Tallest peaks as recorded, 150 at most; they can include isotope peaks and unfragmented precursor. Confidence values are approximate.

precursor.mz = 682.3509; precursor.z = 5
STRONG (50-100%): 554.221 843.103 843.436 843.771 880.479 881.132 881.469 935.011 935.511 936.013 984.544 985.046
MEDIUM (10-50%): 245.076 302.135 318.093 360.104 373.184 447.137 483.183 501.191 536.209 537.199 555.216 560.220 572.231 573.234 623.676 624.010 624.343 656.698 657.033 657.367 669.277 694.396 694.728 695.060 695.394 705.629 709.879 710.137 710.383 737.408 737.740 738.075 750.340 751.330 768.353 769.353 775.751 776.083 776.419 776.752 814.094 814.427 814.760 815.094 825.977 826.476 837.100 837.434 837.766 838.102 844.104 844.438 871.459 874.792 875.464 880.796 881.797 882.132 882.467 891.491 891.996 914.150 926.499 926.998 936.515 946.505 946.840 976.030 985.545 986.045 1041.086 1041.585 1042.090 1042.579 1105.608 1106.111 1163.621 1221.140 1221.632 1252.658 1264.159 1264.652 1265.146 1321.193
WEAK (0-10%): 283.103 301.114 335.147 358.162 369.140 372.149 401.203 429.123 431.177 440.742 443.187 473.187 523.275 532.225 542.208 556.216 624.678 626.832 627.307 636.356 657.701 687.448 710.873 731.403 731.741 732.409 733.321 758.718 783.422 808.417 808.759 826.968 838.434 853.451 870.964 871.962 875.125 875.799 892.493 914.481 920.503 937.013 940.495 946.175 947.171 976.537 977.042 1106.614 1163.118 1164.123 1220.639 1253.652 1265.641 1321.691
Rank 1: EAGENAPVLSDDELVSMSVRELNQHLRGLTK (confidence 99%)
Modified residues: none | Chemical formula: C143H239N43O51S | Error: +0.9 ppm | Protein's organism: Homo sapiens | Order taken from the database: E1-N5, S18-H25, L26-K31
Assigned peaks:
y6: 687.448
y14 2+: 825.977
y15 2+: 891.491
y16 2+: 935.011
y16 3+: 623.676
y17 2+: 984.544
y17 3+: 656.698
y18 2+: 1041.086
y18 3+: 694.396
y19 2+: 1105.608
y19 3+: 737.408
y20 2+: 1163.118
y20 3+: 775.751
y21 2+: 1220.639
y21 3+: 814.094
y22 2+: 1264.159
y22 3+: 843.103
y23 3+: 880.796
y25 3+: 946.175
b5: 501.191
b6: 572.231
b7: 669.277
b8: 768.353
y16-NH3 2+: 926.499
y17-NH3 2+: 976.030
b4-H2O: 369.140
b5-H2O: 483.183
b6-H2O: 554.221
b8-H2O: 750.340
b8-NH3: 751.330
internal DE: 245.076
internal GEN-H2O: 283.103
internal GEN: 301.114
internal SDD: 318.093
internal DEL: 358.162
internal DDE: 360.104
internal AGEN: 372.149
internal LSDD: 431.177
internal SDDE: 447.137
internal DDEL: 473.187
b6 isotope: 573.234
y16 3+ isotope: 624.010
y16 3+ 2nd isotope: 624.343
y16 3+ 3rd isotope: 624.678
y17 3+ isotope: 657.033
y17 3+ 2nd isotope: 657.367
y17 3+ 3rd isotope: 657.701
y18 3+ isotope: 694.728
y18 3+ 2nd isotope: 695.060
y18 3+ 3rd isotope: 695.394
y19 3+ isotope: 737.740
y19 3+ 2nd isotope: 738.075
b8 isotope: 769.353
y20 3+ isotope: 776.083
y20 3+ 2nd isotope: 776.419
y20 3+ 3rd isotope: 776.752
y21 3+ isotope: 814.427
y21 3+ 2nd isotope: 814.760
y21 3+ 3rd isotope: 815.094
y14 2+ isotope: 826.476
y22 3+ isotope: 843.436
y22 3+ 2nd isotope: 843.771
y22 3+ 3rd isotope: 844.104
y23 3+ isotope: 881.132
y23 3+ 2nd isotope: 881.469
y23 3+ 3rd isotope: 881.797
y15 2+ isotope: 891.996
y15 2+ 2nd isotope: 892.493
y16-NH3 2+ isotope: 926.998
y16 2+ isotope: 935.511
y16 2+ 2nd isotope: 936.013
y16 2+ 3rd isotope: 936.515
y25 3+ isotope: 946.505
y25 3+ 2nd isotope: 946.840
y25 3+ 3rd isotope: 947.171
y17-NH3 2+ isotope: 976.537
y17-NH3 2+ 2nd isotope: 977.042
y17 2+ isotope: 985.046
y17 2+ 2nd isotope: 985.545
y17 2+ 3rd isotope: 986.045
y18 2+ isotope: 1041.585
y18 2+ 2nd isotope: 1042.090
y19 2+ isotope: 1106.111
y19 2+ 2nd isotope: 1106.614
y20 2+ isotope: 1163.621
y20 2+ 2nd isotope: 1164.123
y21 2+ isotope: 1221.140
y21 2+ 2nd isotope: 1221.632
y22 2+ isotope: 1264.652
y22 2+ 2nd isotope: 1265.146
y22 2+ 3rd isotope: 1265.641

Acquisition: This sample is of Homo sapiens origin. The peptides result from digestion with trypsin. Fragmentation used: HCD.